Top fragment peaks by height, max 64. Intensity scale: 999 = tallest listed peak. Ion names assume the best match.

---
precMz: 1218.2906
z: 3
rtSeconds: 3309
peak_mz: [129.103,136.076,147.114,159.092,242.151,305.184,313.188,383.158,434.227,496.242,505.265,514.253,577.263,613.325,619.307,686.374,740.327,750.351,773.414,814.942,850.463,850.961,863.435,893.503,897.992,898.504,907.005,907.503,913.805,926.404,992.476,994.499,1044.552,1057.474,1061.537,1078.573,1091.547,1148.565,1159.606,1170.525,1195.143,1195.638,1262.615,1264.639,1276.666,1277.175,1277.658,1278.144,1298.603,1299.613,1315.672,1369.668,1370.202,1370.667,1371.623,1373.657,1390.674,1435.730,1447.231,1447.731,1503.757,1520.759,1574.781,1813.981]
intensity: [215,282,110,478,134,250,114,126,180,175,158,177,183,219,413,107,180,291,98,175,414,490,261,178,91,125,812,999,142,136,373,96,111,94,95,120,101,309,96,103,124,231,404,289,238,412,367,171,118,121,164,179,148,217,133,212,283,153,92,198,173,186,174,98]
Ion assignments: 136.08 -> Imm-Y | 613.33 -> b6 | 129.10 -> y1-18 | 1447.73 -> y25^2 M+1 | 1520.76 -> y26^2 | 514.25 -> b5 | 496.24 -> b5-18 | 383.16 -> b4-18 | 1044.55 -> y18^2 | 147.11 -> y1 | 1447.23 -> y25^2
Candidates, best first:
1. DPSTLVFTYTPVEDPAVYKDAFADFQAFLEKK - tentative
Precursor neutral mass: 3651.850 Da

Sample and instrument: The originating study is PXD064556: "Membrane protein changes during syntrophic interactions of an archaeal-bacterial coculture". The study's record names Nitratidesulfovibrio vulgaris str. Hildenborough and Methanococcus maripaludis S2. Conditions of this sample: material: whole cells; medium: CCMA medium, anaerobic, 37 °C; time: stationary phase. Proteins were digested with trypsin. Spectra from Orbitrap Exploris 480, fragmentation method HCD.